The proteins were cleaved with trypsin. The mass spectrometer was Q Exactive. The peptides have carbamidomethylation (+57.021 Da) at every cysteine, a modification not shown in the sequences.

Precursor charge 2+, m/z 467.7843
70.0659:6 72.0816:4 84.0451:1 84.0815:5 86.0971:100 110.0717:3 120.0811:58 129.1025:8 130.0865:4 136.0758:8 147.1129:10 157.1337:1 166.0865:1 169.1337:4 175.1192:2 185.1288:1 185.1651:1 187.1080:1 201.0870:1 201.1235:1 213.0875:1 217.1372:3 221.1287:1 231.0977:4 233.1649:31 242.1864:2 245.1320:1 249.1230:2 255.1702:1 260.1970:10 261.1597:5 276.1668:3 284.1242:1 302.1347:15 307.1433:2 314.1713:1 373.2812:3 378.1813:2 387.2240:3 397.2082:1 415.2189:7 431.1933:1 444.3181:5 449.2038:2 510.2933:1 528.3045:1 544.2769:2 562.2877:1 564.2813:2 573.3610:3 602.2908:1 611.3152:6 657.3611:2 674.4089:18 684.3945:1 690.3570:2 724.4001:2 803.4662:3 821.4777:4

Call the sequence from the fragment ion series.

Neutral mass 933.554 Da (precursor m/z 467.7843, 2+).

y ladder (C-terminus first), start = water + proton (19.018):
y1 147.1129: +128.0951 = K
y2 260.1970: +113.0841 = L/I
y3 373.2812: +113.0842 = L/I
y4 444.3181: +71.0369 = A
y5 573.3610: +129.0429 = E
y6 674.4089: +101.0479 = T
y7 821.4777: +147.0688 = F
How far from the last y ion to MH+? 113.08 = L/I

Stepping through the b ions from the N-terminus, beginning from a proton (1.007):
b2 261.1597: +260.1524 = possibly F + L/I
b(n) 562.2877: +301.1280 = a gap, not read here
The last b ion falls 354.26 short of MH+ minus water, which corresponds to a gap, not read here

The match is LFTEAILK (calculated mass 933.554 Da). The masses do not tell L from I, so that choice is not read from the ladders.

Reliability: very high
Peaks accounted for:
| m/z | ion |
|---|---|
| 147.1129 | y1 |
| 260.1970 | y2 |
| 373.2812 | y3 |
| 444.3181 | y4 |
| 573.3610 | y5 |
| 674.4089 | y6 |
| 821.4777 | y7 |
| 261.1597 | b2 |
| 562.2877 | b5 |
| 129.1025 | y1-H2O |
| 130.0865 | y1-NH3 |
| 242.1864 | y2-H2O |
| 803.4662 | y7-H2O |
| 544.2769 | b5-H2O |
| 657.3611 | b6-H2O |
| 233.1649 | a2 |
| 157.1337 | int. AI-CO |
| 185.1288 | int. AI |
| 201.0870 | int. EA |
| 213.0875 | int. TE-H2O |
| 221.1287 | int. FT-CO |
| 231.0977 | int. TE |
| 249.1230 | int. FT |
| 284.1242 | int. TEA-H2O |
| 302.1347 | int. TEA |
| 314.1713 | int. EAI |
| 415.2189 | int. TEAI |
| 449.2038 | int. FTEA |
| 84.0451 | imm. E-H2O |
| 84.0815 | imm. K-NH3 |
| 86.0971 | imm. L/I |
| 120.0811 | imm. F |